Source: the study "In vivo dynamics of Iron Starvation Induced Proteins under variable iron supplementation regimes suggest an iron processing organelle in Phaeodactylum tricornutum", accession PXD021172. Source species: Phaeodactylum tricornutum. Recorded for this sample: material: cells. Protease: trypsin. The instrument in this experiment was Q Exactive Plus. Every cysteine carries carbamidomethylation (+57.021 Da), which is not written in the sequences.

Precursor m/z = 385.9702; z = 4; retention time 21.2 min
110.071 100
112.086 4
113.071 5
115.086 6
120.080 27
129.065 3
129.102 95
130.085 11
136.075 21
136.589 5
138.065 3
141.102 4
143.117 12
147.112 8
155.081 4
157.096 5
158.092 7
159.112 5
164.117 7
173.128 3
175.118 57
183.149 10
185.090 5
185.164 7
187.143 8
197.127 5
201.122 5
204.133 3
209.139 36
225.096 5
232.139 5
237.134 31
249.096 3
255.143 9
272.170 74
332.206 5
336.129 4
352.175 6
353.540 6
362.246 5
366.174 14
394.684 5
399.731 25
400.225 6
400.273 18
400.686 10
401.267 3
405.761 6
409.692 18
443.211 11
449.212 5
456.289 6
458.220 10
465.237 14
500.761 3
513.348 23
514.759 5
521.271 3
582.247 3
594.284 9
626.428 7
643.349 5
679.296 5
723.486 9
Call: HVLDEHSPLLKPR
Reliability: confident, 99%
Competing matches: n/a
Modified residues: none | Chemical formula: C69H113N21O19 | Monoisotopic mass: 1539.8522 Da | Share of listed intensity explained: 55% | Backbone bonds with an ion: 8 of 12 | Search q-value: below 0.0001 | Protein: Inward rectifier potassium channel C-terminal domain-containing protein (PTTT1_LOCUS26794, A0A8J9X368) | Position in protein: 386-398 | Order not shown by the fragments: H1-V2, L3-E5, L10-K11
Identified fragments: [(110.071, "immonium H"), (112.086, "immonium R-NH3"), (136.589, "y2++"), (157.096, "int SP-CO"), (158.092, "y1-NH3"), (175.118, "y1"), (185.090, "int SP"), (209.139, "a2"), (225.096, "int HS"), (237.134, "b2"), (255.143, "y2-NH3"), (272.170, "y2"), (332.206, "b3-H2O"), (362.246, "y6++"), (366.174, "b6++"), (400.686, "b7-H2O++"), (405.761, "y7++"), (409.692, "b7++"), (449.212, "b8-H2O++"), (458.220, "b8++"), (513.348, "y4"), (514.759, "b9++"), (594.284, "b5"), (626.428, "y5"), (723.486, "y6")]